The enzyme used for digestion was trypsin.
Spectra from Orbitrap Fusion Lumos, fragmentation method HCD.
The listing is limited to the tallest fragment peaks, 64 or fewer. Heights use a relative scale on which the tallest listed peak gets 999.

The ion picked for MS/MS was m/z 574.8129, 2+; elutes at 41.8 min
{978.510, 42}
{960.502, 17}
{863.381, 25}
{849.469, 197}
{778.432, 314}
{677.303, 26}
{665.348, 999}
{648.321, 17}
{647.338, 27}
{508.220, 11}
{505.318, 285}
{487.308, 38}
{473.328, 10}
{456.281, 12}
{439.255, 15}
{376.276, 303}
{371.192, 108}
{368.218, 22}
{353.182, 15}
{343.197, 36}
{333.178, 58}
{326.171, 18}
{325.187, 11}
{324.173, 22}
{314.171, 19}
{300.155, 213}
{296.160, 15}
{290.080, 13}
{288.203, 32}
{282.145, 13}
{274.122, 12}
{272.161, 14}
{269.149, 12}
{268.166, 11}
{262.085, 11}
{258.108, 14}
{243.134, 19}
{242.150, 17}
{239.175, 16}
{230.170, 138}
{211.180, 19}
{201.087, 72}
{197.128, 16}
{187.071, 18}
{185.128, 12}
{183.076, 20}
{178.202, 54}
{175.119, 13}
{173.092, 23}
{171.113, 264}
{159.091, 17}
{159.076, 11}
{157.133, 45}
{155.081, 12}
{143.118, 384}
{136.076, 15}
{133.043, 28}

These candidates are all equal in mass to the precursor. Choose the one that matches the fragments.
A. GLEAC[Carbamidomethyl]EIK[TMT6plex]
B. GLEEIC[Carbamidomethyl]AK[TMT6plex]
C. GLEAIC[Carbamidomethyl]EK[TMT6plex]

It's C: GLEAIC[Carbamidomethyl]EK[TMT6plex]. Match counts for b and y ions: 7 for A, 5 for B and 9 for C.

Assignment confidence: 0.99
Peaks accounted for:
133.043,C(cam) immonium
143.118,a2
157.133,AI-CO internal
171.113,b2
173.092,EA-CO internal
183.076,EA-H2O internal
185.128,AI internal
201.087,EA internal
230.170,intact tag
243.134,LE internal
262.085,C[Carbamidomethyl]E-CO internal
272.161,a3
274.122,IC[Carbamidomethyl] internal
282.145,b3-H2O
290.080,C[Carbamidomethyl]E internal
296.160,LEA-H2O internal
300.155,b3
314.171,LEA internal
343.197,a4
353.182,b4-H2O
371.192,b4
376.276,y1
487.308,y2-H2O
505.318,y2
647.338,y3-H2O
648.321,y3-NH3
665.348,y3
778.432,y4
849.469,y5
960.502,y6-H2O
978.510,y6